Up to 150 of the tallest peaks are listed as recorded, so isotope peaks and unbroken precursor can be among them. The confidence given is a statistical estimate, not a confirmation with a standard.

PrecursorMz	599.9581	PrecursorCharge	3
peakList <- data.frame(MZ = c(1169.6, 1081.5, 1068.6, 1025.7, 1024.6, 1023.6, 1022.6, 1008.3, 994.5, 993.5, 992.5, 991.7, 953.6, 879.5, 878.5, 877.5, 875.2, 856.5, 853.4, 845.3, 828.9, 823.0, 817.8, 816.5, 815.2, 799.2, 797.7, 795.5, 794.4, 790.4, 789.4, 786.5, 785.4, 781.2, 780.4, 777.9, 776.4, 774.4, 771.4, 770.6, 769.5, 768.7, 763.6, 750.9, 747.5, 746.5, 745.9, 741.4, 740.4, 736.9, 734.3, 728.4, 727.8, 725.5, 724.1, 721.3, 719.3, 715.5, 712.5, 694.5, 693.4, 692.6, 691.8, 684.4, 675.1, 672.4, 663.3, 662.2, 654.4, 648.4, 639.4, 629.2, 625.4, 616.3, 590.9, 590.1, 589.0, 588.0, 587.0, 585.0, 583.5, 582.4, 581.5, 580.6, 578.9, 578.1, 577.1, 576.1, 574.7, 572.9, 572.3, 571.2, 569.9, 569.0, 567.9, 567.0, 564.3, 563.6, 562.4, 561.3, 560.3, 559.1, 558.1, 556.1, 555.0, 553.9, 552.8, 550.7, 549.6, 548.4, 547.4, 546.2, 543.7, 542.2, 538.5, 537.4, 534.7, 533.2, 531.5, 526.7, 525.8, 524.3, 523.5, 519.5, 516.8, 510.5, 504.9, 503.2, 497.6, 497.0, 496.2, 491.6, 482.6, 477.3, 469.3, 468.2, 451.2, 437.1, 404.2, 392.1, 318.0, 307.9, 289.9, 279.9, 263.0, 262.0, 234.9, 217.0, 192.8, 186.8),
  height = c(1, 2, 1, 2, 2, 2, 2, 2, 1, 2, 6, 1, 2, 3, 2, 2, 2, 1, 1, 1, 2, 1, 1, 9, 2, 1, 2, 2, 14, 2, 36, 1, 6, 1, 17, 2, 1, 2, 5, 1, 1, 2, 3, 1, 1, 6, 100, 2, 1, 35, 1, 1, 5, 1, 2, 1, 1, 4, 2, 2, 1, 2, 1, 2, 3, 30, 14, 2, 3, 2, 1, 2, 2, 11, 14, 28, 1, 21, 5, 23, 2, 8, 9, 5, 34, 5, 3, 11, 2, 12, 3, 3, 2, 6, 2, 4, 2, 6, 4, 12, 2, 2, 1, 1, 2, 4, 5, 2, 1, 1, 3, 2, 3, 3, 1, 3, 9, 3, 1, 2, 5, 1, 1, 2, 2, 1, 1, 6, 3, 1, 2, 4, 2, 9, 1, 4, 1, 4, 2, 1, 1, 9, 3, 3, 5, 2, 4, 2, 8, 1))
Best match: (+57.02)-YSFC(+71.04)TDHTVLVQTR (probable, 85%)
PTMs: carbamidomethylation on the N-terminus and propionamide on C4
Molecular formula: C78H120N22O25S
Error: +0.5 ppm
Intensity explained: 39%
From protein: Fibronectin (FN1, P02751)
Taxon: Homo sapiens
Observed mass: 1796.852 Da
Order not fixed by the main ion series: Q12-R14
Peaks accounted for: b2 (307.9) | y3 (404.2) | y8^2+ (477.3) | y4 (503.2) | y9^2+ (534.7) | b8^2+ (542.2) | y5 (616.3) | b4 (629.2) | b10^2+ (648.4) | y11-18^2+ (663.3) | y11^2+ (672.4) | y6 (715.5) | y12-18^2+ (736.9) | y12^2+ (745.9) | y13-18^2+ (780.4) | y13^2+ (789.4) | y7 (816.5) | y8 (953.6)

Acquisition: Source organism: Homo sapiens. Recorded for this sample: material: nucleus pulposus tissue; extract: total protein (RIPA and 2% SDS), SDS-PAGE pre-fractionated. Digestion of the proteins employed trypsin. Peptides were fragmented with CID and the spectra were recorded on LTQ Orbitrap Velos. Low-resolution MS/MS; allow 0.5 m/z on fragment masses.